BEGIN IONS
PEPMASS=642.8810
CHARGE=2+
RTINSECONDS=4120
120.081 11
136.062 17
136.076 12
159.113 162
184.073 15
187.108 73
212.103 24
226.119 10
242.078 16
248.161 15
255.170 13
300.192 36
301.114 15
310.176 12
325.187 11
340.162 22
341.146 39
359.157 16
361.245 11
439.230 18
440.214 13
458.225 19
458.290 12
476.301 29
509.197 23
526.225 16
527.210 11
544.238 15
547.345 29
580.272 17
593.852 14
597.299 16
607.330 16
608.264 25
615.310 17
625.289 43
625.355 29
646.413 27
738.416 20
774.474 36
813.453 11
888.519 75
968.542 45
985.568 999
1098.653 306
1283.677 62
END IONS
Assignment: SVLPNQVSVITK [99%]
Mods: none; Calculated monoisotopic mass: 1283.7449 Da; Precursor error: +2.0 ppm; Bonds covered: 8 of 11; Organism: Homo sapiens
Assignments: 159.113 -> a2; 187.108 -> b2; 212.103 -> int. PN; 248.161 -> y2; 300.192 -> b3; 325.187 -> int. LPN; 340.162 -> int. PNQ; 361.245 -> y3; 439.230 -> int. PNQV; 547.345 -> y5; 646.413 -> y6; 738.416 -> b7; 774.474 -> y7; 888.519 -> y8; 968.542 -> y9-17; 985.568 -> y9; 1098.653 -> y10

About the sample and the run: Organism of origin: Homo sapiens. Sample details: material: primary tumor tissue (colon); clinical group: gastrointestinal stromal tumor; extract: HLA class I peptides (W6/32 immunoprecipitation). The workflow contained no protease digestion step. Instrument used: Orbitrap Ascend.